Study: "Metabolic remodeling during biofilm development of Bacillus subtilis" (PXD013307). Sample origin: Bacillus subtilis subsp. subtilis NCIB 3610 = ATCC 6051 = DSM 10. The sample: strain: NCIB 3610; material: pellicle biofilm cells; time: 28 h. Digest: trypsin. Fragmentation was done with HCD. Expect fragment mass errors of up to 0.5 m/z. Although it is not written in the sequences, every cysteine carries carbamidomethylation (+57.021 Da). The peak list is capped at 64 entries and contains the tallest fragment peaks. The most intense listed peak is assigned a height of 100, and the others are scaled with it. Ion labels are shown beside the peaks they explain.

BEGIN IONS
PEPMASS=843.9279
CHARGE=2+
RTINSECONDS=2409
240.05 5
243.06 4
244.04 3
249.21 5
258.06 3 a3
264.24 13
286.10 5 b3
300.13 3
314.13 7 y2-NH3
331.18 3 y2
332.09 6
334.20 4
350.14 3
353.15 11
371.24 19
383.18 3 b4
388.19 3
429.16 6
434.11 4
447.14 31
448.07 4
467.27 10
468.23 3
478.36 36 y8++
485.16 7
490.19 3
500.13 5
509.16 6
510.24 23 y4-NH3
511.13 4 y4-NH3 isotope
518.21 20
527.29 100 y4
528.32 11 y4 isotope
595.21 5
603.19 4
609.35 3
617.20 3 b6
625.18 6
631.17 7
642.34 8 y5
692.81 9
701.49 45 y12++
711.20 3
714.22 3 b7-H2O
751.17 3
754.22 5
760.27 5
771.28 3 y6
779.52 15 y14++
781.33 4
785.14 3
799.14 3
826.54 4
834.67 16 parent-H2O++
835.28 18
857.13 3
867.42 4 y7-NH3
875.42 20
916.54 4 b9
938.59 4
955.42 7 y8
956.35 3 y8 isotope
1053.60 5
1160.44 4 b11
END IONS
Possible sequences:
#1 EGVPSFDAIEDPVRR: 99%
Modifications: none | Molecular formula: C73H115N21O25 | Theoretical neutral mass: 1685.8373 Da | Intensity explained: 52% | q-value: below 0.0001 | Source protein: Probable ribosomal RNA small subunit methyltransferase B (rsmB, P94464) | Species: Bacillus subtilis | Neutral mass: 1685.841 Da